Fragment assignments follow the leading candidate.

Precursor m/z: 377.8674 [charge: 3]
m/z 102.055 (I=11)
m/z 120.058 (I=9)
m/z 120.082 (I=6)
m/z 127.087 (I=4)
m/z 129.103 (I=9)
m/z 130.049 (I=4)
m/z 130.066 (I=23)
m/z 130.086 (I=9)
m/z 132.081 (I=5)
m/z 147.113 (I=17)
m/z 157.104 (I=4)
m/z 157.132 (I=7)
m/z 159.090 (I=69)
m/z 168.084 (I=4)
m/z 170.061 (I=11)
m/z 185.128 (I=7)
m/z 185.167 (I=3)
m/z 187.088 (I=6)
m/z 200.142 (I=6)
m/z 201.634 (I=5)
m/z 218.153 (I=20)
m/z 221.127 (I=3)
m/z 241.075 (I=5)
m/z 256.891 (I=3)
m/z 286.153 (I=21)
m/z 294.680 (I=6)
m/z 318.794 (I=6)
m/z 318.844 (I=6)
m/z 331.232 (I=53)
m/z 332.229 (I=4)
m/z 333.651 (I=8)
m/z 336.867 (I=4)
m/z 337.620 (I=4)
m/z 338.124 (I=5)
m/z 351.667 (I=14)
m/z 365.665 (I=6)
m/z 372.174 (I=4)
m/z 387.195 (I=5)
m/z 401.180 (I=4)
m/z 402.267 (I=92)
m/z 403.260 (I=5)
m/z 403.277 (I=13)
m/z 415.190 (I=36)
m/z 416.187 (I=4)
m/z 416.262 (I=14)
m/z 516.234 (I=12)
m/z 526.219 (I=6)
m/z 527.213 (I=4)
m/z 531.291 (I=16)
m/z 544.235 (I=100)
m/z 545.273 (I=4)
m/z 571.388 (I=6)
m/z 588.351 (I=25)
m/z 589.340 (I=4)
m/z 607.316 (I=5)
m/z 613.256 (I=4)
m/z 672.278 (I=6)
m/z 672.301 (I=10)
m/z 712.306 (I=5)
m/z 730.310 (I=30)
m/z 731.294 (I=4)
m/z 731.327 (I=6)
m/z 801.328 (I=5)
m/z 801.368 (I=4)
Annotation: 147.113 (y1), 218.153 (y2), 331.232 (y3), 402.267 (y4), 588.351 (y5), 294.680 (y5^2+), 286.153 (b2), 415.190 (b3), 544.235 (b4), 730.310 (b5), 365.665 (b5^2+), 801.368 (b6), 401.180 (b6^2+), 129.103 (y1-H2O), 130.086 (y1-NH3), 526.219 (b4-H2O), 527.213 (b4-NH3), 712.306 (b5-H2O), 387.195 (a3), 157.132 (int(AL-CO)), 185.128 (int(AL)), 102.055 (E immonium), 159.090 (W immonium)
Matches:
* REEEWALAK (99%)
Modifications: none
Chemical formula: C50H78N14O16
Monoisotopic mass: 1130.5720 Da
Bond coverage: 7 of 8
Observed mass: 1130.580 Da

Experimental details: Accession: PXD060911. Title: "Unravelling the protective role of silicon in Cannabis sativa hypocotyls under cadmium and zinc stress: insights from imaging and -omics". The sample was prepared from Cannabis sativa. The sample: material: hypocotyl; treatment: cadmium + silicon. enzyme=trypsin. Instrument: TripleTOF 6600, CID.